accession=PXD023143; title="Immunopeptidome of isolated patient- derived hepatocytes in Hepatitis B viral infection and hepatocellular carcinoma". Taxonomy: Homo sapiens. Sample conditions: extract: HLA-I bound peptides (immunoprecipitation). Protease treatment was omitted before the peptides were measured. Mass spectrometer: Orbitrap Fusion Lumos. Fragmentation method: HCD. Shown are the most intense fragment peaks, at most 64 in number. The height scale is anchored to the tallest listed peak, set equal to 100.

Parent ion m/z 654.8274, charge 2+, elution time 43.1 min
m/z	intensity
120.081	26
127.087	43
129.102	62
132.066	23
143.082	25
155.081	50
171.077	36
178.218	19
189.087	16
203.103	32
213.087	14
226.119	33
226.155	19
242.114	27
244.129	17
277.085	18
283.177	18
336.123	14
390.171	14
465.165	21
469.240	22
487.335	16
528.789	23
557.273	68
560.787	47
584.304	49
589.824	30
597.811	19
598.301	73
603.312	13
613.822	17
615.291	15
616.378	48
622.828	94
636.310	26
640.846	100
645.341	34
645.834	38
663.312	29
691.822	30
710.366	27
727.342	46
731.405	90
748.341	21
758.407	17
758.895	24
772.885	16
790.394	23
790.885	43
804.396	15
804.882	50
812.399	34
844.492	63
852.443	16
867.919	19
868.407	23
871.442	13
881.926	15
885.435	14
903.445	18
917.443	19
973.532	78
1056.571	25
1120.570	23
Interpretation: STM[+15.9949]ELDEALRK
Probability: 99%
Elemental formula: C53H93N15O21S
Precursor error: +0.9 ppm
Cleavages seen: 6 of 10
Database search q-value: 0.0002
Residues whose order the peaks leave open: S1-T2, A8-K11
Peak assignments:
120.081	26	none
127.087	43	none
129.102	62	y1-H2O
132.066	23	none
143.082	25	none
155.081	50	none
171.077	36	b2-H2O
178.218	19	none
189.087	16	b2
203.103	32	none
213.087	14	none
226.119	33	none
226.155	19	none
242.114	27	none
244.129	17	none
277.085	18	none
283.177	18	none
336.123	14	b3
390.171	14	int M[+15.9949]EL
465.165	21	b4
469.240	22	none
487.335	16	y4
528.789	23	y9-CH4SO 2+
557.273	68	none
560.787	47	y9 2+
584.304	49	none
589.824	30	none
597.811	19	none
598.301	73	none
603.312	13	none
613.822	17	none
615.291	15	none
616.378	48	y5
622.828	94	precursor-CH4SO 2+
636.310	26	none
640.846	100	none
645.341	34	none
645.834	38	none
663.312	29	none
691.822	30	none
710.366	27	none
727.342	46	none
731.405	90	y6
748.341	21	none
758.407	17	none
758.895	24	none
772.885	16	none
790.394	23	none
790.885	43	none
804.396	15	none
804.882	50	none
812.399	34	none
844.492	63	y7
852.443	16	none
867.919	19	none
868.407	23	none
871.442	13	none
881.926	15	none
885.435	14	none
903.445	18	none
917.443	19	none
973.532	78	y8
1056.571	25	y9-CH4SO
1120.570	23	y9